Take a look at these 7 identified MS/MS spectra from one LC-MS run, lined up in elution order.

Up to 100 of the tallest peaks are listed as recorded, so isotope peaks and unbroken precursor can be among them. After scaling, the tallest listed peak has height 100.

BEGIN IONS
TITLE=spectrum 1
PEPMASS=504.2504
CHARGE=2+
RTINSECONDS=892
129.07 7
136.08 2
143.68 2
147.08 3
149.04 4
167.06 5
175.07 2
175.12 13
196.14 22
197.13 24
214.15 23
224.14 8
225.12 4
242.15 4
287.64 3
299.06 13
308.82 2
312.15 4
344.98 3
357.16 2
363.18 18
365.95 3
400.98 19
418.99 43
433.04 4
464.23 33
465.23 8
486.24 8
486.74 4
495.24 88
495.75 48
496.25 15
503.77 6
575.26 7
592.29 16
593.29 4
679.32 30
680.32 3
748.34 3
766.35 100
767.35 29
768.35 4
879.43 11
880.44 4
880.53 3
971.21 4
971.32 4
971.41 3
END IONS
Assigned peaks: 175.12 y1 | 363.18 y3 | 464.23 y4 | 592.29 y5 | 679.32 y6 | 766.35 y7 | 879.43 y8 | 242.15 b2 | 575.26 y5-NH3 | 287.64 y5-H2O++ | 748.34 y7-H2O | 224.14 b2-H2O | 225.12 b2-NH3 | 312.15 b3-NH3 | 214.15 a2 | 495.24 precursor-H2O++ | 147.08 internal-SS-CO | 175.07 internal-SS | 465.23 y4 isotope | 495.75 precursor-H2O++ isotope | 496.25 precursor-H2O++ 2nd isotope | 593.29 y5 isotope | 680.32 y6 isotope | 767.35 y7 isotope | 880.44 y8 isotope
Hits:
1. QLSSQTGMR - 0.99

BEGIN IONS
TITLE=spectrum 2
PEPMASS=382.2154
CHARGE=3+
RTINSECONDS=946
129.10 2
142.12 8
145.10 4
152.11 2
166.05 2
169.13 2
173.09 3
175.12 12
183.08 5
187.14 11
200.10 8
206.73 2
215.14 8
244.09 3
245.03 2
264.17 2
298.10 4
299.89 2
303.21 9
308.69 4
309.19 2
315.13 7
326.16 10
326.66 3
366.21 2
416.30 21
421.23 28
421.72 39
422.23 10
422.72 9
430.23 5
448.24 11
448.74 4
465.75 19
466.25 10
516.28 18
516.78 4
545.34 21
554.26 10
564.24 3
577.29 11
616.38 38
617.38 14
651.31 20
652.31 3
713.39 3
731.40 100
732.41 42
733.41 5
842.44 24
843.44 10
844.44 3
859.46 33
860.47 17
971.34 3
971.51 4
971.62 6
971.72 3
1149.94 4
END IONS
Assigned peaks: 175.12 y1 | 303.21 y2 | 416.30 y3 | 545.34 y4 | 616.38 y5 | 308.69 y5++ | 731.40 y6 | 366.21 y6++ | 859.46 y7 | 430.23 y7++ | 465.75 y8++ | 516.28 y9++ | 215.14 b2 | 264.17 y4-H2O++ | 713.39 y6-H2O | 421.23 y7-H2O++ | 421.72 y7-NH3++ | 187.14 a2 | 145.10 internal-TA-CO | 173.09 internal-TA | 200.10 internal-AQ | 244.09 internal-QD | 315.13 internal-AQD | 309.19 y5++ isotope | 422.23 y7-NH3++ isotope | 422.72 y7-NH3++ 2nd isotope | 466.25 y8++ isotope | 516.78 y9++ isotope | 617.38 y5 isotope | 732.41 y6 isotope | 733.41 y6 2nd isotope | 860.47 y7 isotope
Hits:
1. LTAQDAEIKR - 0.99

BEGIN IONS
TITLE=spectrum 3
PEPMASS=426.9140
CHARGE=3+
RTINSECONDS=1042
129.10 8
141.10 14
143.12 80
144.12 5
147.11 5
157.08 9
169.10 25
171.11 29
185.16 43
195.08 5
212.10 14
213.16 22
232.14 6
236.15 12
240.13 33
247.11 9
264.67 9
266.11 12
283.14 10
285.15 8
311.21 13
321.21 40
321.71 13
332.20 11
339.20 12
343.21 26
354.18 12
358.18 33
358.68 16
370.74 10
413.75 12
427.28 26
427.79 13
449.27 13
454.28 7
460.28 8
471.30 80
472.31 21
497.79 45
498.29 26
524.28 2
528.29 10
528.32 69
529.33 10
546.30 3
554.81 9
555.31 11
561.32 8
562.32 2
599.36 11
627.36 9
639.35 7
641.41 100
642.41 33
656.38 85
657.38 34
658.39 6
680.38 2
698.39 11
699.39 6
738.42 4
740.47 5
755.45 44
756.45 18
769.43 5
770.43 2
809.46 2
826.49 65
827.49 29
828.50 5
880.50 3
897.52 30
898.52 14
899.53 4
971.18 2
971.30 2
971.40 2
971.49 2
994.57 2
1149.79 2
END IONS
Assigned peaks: 147.11 y1 | 471.30 y4 | 236.15 y4++ | 599.36 y5 | 656.38 y6 | 755.45 y7 | 826.49 y8 | 413.75 y8++ | 897.52 y9 | 449.27 y9++ | 497.79 y10++ | 332.20 y10+++ | 554.81 y11++ | 171.11 b2 | 285.15 b3 | 524.28 b6 | 129.10 y1-H2O | 454.28 y4-NH3 | 639.35 y6-NH3 | 738.42 y7-NH3 | 809.46 y8-NH3 | 880.50 y9-NH3 | 546.30 y11-NH3++ | 143.12 a2 | 141.10 internal-PA-CO | 169.10 internal-PA | 212.10 internal-NP | 240.13 internal-PAA | 283.14 internal-NPA | 339.20 internal-PAAV | 354.18 internal-NPAA | 144.12 a2 isotope | 472.31 y4 isotope | 498.29 y10++ isotope | 555.31 y11++ isotope | 657.38 y6 isotope | 658.39 y6 2nd isotope | 756.45 y7 isotope | 827.49 y8 isotope | 828.50 y8 2nd isotope | 898.52 y9 isotope | 899.53 y9 2nd isotope
Hits:
1. GLNPAAVGQPARK - 0.99

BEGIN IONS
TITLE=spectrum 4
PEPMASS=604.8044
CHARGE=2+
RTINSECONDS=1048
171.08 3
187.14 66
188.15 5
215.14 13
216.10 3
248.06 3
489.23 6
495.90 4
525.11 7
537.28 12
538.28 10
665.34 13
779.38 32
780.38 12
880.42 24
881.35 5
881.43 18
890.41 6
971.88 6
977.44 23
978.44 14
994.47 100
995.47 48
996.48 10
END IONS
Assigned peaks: 537.28 y4 | 665.34 y5 | 779.38 y6 | 880.42 y7 | 994.47 y8 | 215.14 b2 | 977.44 y8-NH3 | 489.23 y8-NH3++ | 187.14 a2 | 216.10 internal-NT | 188.15 a2 isotope | 780.38 y6 isotope | 881.43 y7 isotope | 978.44 y8-NH3 isotope | 995.47 y8 isotope | 996.48 y8 2nd isotope
Hits:
1. TINTNQTNFR - 0.99

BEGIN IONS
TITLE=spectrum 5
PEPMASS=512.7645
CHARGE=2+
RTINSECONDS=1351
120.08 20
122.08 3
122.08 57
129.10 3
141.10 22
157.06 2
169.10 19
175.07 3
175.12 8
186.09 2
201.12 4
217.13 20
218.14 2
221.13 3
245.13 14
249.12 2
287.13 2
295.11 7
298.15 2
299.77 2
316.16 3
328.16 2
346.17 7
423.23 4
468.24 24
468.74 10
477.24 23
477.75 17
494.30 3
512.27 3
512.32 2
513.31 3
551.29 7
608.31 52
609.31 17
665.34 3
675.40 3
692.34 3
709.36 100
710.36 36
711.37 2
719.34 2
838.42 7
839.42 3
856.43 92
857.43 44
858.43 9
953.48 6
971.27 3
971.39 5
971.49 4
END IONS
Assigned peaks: 175.12 y1 | 423.23 y3 | 551.29 y4 | 608.31 y5 | 709.36 y6 | 856.43 y7 | 953.48 y8 | 477.24 y8++ | 169.10 b2 | 316.16 b3 | 692.34 y6-NH3 | 346.17 y6-H2O++ | 838.42 y7-H2O | 468.24 y8-H2O++ | 298.15 b3-H2O | 141.10 a2 | 186.09 internal-GQ | 217.13 internal-PF-CO | 221.13 internal-FT-CO | 245.13 internal-PF | 249.12 internal-FT | 287.13 internal-TGQ | 120.08 Imm-F | 218.14 internal-PF-CO isotope | 468.74 y8-H2O++ isotope | 477.75 y8++ isotope | 609.31 y5 isotope | 710.36 y6 isotope | 711.37 y6 2nd isotope | 839.42 y7-H2O isotope | 857.43 y7 isotope | 858.43 y7 2nd isotope
Hits:
1. APFTGQFTR - 0.99

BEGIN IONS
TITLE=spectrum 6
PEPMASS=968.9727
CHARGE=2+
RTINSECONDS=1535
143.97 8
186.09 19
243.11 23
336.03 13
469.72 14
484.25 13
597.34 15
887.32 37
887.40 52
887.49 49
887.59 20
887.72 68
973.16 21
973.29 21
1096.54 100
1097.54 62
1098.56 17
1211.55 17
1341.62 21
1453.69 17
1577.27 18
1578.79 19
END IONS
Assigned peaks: 1096.54 y9 | 1211.55 y10 | 1453.69 y12 | 186.09 b2 | 243.11 b3 | 484.25 b5 | 597.34 b6 | 1097.54 y9 isotope
Hits:
1. NAGIQIEDPQYQFQSAK - 0.90

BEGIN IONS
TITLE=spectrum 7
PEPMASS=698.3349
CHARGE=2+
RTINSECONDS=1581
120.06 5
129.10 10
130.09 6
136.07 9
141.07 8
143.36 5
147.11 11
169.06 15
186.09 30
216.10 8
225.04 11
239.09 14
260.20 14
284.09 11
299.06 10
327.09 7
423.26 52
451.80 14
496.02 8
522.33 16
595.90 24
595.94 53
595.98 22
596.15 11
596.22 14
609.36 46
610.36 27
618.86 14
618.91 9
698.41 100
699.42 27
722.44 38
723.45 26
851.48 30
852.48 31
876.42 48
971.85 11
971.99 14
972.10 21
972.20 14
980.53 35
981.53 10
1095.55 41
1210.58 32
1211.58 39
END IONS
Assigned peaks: 147.11 y1 | 260.20 y2 | 423.26 y3 | 522.33 y4 | 609.36 y5 | 722.44 y6 | 851.48 y7 | 980.53 y8 | 1095.55 y9 | 1210.58 y10 | 186.09 b2 | 129.10 y1-H2O | 130.09 y1-NH3 | 169.06 b2-NH3 | 284.09 b3-NH3 | 136.07 Imm-Y | 610.36 y5 isotope | 723.45 y6 isotope | 852.48 y7 isotope | 981.53 y8 isotope | 1211.58 y10 isotope
Hits:
1. ANDDEELSVYLK - 0.99

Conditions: Species of origin: Spironucleus salmonicida. The study looks at the endocytic system of Giardia lamblia and related metamonads, including clathrin heavy chain (CHC) and light chain across lineages. For Spironucleus salmonicida, HA-tagged CHC interactors were identified by native (non-cross-linked) co-immunoprecipitation, with co-IPs from non-transgenic wild-type parasites as controls. Native anti-HA co-immunoprecipitation from wild-type and HA-CHC transgenic S. salmonicida trophozoites without cross-linking; SDS-PAGE, Instant blue staining, in-gel trypsin digestion; label-free LC-MS/MS on Orbitrap Fusion Lumos; Scaffold spectral-count filtering. Peptides were produced with trypsin as the protease. Spectra from Orbitrap Fusion Lumos.